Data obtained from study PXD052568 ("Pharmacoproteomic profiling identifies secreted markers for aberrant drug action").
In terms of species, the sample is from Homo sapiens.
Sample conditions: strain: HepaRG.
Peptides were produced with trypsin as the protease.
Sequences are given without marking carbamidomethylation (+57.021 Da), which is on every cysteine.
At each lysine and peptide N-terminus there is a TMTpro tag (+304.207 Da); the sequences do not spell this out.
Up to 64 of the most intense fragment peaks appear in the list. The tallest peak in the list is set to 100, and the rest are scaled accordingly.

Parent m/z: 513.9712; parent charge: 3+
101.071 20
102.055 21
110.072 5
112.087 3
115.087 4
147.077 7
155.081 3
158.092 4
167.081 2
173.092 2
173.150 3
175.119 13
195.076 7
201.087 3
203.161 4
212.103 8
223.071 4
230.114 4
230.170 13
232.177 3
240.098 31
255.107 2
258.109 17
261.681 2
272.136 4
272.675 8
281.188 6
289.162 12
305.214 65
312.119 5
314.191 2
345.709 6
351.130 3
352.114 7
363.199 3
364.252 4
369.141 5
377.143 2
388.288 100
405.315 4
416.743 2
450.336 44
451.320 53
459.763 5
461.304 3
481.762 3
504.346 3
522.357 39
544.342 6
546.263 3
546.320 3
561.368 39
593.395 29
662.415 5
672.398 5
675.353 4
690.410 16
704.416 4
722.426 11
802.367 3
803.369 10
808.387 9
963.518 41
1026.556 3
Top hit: LGSQAGEAAK, probability 99%
PTMs: only the fixed ones | Chemical formula: C54[13C]14H116N14[15N]4O21 | Precursor error: +0.3 ppm | Protein match: Transcription factor HES-1 (HES1, Q14469) | Location: 205-214 | Stretches of unproven order: L1-Q4, A5-E7
Annotated peaks: Q immonium at 101.071 | E immonium at 102.055 | internal-AGE-H2O at 240.098 | internal-AGE at 258.109 | y2(2+) at 261.681 | intact tag at 305.214 | y6-H2O(2+) at 416.743 | y1 at 451.320 | y2-H2O at 504.346 | y2 at 522.357 | b3-H2O at 544.342 | y3 at 593.395 | a4 at 662.415 | b4-H2O at 672.398 | b4 at 690.410